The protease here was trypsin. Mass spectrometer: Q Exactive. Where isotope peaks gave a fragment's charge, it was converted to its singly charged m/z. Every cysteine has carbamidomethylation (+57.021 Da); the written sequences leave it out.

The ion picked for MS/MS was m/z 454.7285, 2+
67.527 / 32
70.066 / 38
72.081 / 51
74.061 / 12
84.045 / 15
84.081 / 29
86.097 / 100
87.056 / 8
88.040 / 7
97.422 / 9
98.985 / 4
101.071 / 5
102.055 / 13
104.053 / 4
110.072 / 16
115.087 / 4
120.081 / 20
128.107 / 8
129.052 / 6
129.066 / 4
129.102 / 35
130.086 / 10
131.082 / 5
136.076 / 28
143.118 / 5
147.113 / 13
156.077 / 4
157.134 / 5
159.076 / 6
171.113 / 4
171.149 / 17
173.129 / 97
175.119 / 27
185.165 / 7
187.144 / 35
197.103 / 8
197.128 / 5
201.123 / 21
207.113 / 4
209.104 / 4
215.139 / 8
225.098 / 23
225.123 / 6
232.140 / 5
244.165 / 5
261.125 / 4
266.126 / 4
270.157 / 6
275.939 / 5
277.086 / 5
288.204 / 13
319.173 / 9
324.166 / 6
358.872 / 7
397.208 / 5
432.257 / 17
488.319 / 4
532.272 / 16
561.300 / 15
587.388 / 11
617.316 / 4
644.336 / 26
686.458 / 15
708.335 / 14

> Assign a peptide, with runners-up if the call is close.
SIM(+15.99)ELSGR (confidence 0.99)

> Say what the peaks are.
84.05 E-H2O immonium, 86.10 L/I immonium, 102.06 E immonium, 104.05 M immonium, 173.13 a2+, 175.12 y1+, 201.12 b2+, 232.14 y2+, 319.17 y3+, 432.26 y4+, 561.30 y5+, 644.34 y6-CH4SO+, 708.34 y6+